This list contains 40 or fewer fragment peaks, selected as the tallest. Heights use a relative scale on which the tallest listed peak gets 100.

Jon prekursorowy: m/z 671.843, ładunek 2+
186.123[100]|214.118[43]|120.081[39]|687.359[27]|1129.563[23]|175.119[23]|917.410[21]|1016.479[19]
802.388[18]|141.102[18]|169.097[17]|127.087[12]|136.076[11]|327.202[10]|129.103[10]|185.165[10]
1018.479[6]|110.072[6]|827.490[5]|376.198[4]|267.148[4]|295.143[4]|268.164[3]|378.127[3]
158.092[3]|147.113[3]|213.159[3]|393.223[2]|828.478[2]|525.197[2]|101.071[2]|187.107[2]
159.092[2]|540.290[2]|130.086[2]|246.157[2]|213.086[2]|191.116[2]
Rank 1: NVLVDDFFFAR (99%)
Molecular formula: C64H91N15O17
Backbone bonds with an ion: 9 of 10
Matched peaks: 175.119 y_1, 246.157 y_2, 393.223 y_3, 540.290 y_4, 687.359 y_5, 802.388 y_6, 917.410 y_7, 1016.479 y_8, 1129.563 y_9, 214.118 b_2, 327.202 b_3, 158.092 y_1-NH3, 376.198 y_3-NH3, 186.123 a_2, 185.165 VL-CO internal, 213.159 VL internal, 267.148 FF-CO internal, 295.143 FF internal, 378.127 DDF internal, 525.197 DDFF internal, 120.081 Imm-F

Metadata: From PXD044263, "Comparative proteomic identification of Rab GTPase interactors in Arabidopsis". The sample analysed here came from Arabidopsis thaliana. Sample conditions: strain: Col-0; material: roots; treatment: naphthyl acetic acid; dose: 5 µM; time: 3 days after treatment (17 days growth); medium: 0.3x Murashige and Skoog, 1% sucrose, liquid; extract: anti-GFP co-immunoprecipitation of crosslinked microsomes. Enzyme: trypsin. The instrument used was Q Exactive.